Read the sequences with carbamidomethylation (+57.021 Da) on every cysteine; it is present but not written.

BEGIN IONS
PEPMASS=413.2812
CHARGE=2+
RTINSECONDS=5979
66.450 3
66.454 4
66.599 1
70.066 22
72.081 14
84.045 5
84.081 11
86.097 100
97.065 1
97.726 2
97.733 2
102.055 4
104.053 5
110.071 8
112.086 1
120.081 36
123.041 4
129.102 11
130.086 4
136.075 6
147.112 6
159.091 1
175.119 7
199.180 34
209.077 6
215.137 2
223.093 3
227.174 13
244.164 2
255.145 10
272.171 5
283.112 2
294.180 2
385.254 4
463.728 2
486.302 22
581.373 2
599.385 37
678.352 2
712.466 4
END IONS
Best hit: LLLTLPR 50%; ILITLPR 50%
Peak assignments, taking the likeliest candidate: 70.066 [P immonium] | 86.097 [L/I immonium] | 112.086 [R-NH3 immonium] | 175.119 [y1] | 199.180 [a2] | 215.137 [int LT] | 227.174 [b2] | 255.145 [y2-NH3] | 272.171 [y2] | 385.254 [y3] | 486.302 [y4] | 581.373 [y5-H2O] | 599.385 [y5] | 712.466 [y6]

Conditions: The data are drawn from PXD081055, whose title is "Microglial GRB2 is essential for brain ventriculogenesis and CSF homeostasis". The material is from Mus musculus. The sample: material: whole brain; genotype: microglia-specific Grb2 knockout (Cx3cr1-Cre Grb2 fl/fl); health: hydrocephalus. Proteolysis: trypsin. Fragment spectra were generated by HCD and measured on Q Exactive Plus.